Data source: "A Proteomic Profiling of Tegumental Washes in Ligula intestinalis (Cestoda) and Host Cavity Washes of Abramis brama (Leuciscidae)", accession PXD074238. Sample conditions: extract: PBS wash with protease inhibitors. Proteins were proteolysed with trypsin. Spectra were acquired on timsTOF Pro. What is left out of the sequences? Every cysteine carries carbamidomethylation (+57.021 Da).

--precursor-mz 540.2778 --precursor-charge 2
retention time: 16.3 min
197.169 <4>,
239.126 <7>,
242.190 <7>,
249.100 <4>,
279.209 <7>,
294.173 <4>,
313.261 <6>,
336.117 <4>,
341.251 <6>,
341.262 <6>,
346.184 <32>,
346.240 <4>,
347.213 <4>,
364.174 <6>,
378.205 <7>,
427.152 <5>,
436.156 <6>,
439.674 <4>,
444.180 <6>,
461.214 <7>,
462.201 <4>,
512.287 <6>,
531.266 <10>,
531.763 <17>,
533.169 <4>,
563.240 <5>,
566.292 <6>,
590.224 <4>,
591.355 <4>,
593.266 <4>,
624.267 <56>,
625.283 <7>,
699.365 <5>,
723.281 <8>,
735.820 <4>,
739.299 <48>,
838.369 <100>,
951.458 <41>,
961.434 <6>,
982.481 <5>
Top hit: KIVDYDGNR
Probability correct: 0.99
Molecular formula: C46H74N14O16
Calculated mass: 1078.5407 Da
Precursor mass error: +0.3 ppm
Explained intensity: 71%
Observed mass: 1078.541 Da
Residues whose order the peaks leave open: G7-R9
Ions assigned:
197.169 <4> n/a,
239.126 <7> n/a,
242.190 <7> b2,
249.100 <4> n/a,
279.209 <7> n/a,
294.173 <4> n/a,
313.261 <6> a3,
336.117 <4> internal-YDG,
341.251 <6> b3,
341.262 <6> n/a,
346.184 <32> y3,
346.240 <4> n/a,
347.213 <4> n/a,
364.174 <6> n/a,
378.205 <7> n/a,
427.152 <5> n/a,
436.156 <6> n/a,
439.674 <4> n/a,
444.180 <6> y4-NH3,
461.214 <7> y4,
462.201 <4> n/a,
512.287 <6> n/a,
531.266 <10> parent-H2O^2+,
531.763 <17> parent-NH3^2+,
533.169 <4> n/a,
563.240 <5> n/a,
566.292 <6> n/a,
590.224 <4> n/a,
591.355 <4> n/a,
593.266 <4> n/a,
624.267 <56> y5,
625.283 <7> n/a,
699.365 <5> n/a,
723.281 <8> n/a,
735.820 <4> n/a,
739.299 <48> y6,
838.369 <100> y7,
951.458 <41> y8,
961.434 <6> n/a,
982.481 <5> n/a